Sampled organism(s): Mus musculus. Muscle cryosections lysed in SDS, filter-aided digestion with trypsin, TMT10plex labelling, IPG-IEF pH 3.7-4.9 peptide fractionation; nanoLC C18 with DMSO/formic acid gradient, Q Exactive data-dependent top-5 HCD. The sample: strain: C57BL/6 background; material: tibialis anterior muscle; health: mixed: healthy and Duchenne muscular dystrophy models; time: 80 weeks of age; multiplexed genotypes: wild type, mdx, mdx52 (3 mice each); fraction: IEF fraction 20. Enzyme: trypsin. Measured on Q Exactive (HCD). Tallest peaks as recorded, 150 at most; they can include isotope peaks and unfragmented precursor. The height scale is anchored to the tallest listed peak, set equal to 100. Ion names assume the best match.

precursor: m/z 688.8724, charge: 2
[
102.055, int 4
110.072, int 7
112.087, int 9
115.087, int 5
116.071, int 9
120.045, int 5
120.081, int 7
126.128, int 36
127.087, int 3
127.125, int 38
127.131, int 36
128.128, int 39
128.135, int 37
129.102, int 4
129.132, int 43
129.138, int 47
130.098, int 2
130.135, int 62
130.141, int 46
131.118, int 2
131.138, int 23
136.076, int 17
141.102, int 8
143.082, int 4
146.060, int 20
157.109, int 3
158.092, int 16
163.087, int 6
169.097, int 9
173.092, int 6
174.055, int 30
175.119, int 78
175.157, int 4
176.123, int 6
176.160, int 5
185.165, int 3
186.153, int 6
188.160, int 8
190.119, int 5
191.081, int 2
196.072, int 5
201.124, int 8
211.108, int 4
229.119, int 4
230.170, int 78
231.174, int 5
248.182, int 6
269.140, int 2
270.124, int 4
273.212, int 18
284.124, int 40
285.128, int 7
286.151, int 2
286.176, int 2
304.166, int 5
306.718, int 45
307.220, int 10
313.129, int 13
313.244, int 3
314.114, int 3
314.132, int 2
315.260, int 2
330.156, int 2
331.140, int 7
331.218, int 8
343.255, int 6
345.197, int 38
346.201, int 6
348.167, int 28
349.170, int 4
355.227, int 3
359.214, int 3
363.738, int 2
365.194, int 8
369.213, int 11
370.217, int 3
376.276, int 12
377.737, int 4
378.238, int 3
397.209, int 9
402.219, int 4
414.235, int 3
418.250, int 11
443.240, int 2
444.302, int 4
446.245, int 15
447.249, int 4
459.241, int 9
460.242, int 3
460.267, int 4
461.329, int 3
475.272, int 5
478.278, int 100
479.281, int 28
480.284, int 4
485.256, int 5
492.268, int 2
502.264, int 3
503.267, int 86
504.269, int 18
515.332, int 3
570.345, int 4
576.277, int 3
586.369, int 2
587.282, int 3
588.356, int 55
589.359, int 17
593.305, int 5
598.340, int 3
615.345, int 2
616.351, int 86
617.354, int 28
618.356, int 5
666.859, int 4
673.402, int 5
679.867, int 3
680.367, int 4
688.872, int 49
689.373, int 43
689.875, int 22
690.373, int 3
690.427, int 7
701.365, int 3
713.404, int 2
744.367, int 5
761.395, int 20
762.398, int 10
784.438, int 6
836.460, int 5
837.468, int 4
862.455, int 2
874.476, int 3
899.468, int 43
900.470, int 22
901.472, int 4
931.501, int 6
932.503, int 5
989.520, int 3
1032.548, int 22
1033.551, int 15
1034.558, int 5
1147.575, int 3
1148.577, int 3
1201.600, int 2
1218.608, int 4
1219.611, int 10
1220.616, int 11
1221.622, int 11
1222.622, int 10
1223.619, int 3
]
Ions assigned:
y3: 478.278
b4: 616.351
b3: 503.267
y1: 175.119
cleaved tag: 230.170
reporter: 130.135
a4: 588.356
p²⁺: 688.872
reporter: 129.138
reporter: 130.141
p²⁺ 13C: 689.373
reporter: 129.132
b7: 899.468
int. PAD: 284.124
reporter: 128.128
b1: 345.197
reporter: 127.125
reporter: 128.135
reporter: 127.131
reporter: 126.128
y2-NH3: 348.167
b4 13C: 617.354
y3 13C: 479.281
reporter: 131.138
p²⁺ 13C2: 689.875
y9: 1032.548
b7 13C: 900.470
y6: 761.395
b3 13C: 504.269
a4 13C: 589.359
y1-NH3: 158.092
b2: 446.245
y9 13C: 1033.551
int. TGIP: 369.213
a2: 418.250
y6 13C: 762.398
int. PA: 169.097
imm(R-NH3): 112.087
int. IPAD: 397.209
int. PA-CO: 141.102
y2: 365.194
int. DI-CO: 201.124
int. PAD 13C: 285.128
b6: 784.438
y8: 931.501
b1 13C: 346.201
y1 13C: 176.123
a3: 475.272
y6-NH3: 744.367
int. IW(+3.99): 304.166
y9 13C2: 1034.558
cleaved tag 13C: 231.174
y4: 593.305
b4 13C2: 618.356
y8 13C: 932.503
b3-H2O: 485.256
y2-NH3 13C: 349.170
b7 13C2: 901.472
p-H2O²⁺ 13C: 680.367
y3 13C2: 480.284
int. DI: 229.119
y3-H2O: 460.267
b2 13C: 447.249
p-H2O²⁺: 679.867
y1-H2O: 157.109
int. PADIW(+3.99): 587.282
b4-H2O: 598.340
y4-NH3: 576.277
int. TGIP 13C: 370.217
y7: 874.476
p²⁺ 13C3: 690.373
b5: 713.404
Candidate: (+229.16)-DTGIPADIW(+3.99)R
Probability: 0.90
Modified residues: a TMT 6/10/11-plex tag on the N-terminus and oxidation to kynurenine on W9 | Elemental formula: C58[13C]4H98N15[15N]O19 | Calculated monoisotopic mass: 1375.7299 Da | Matched intensity: 77% | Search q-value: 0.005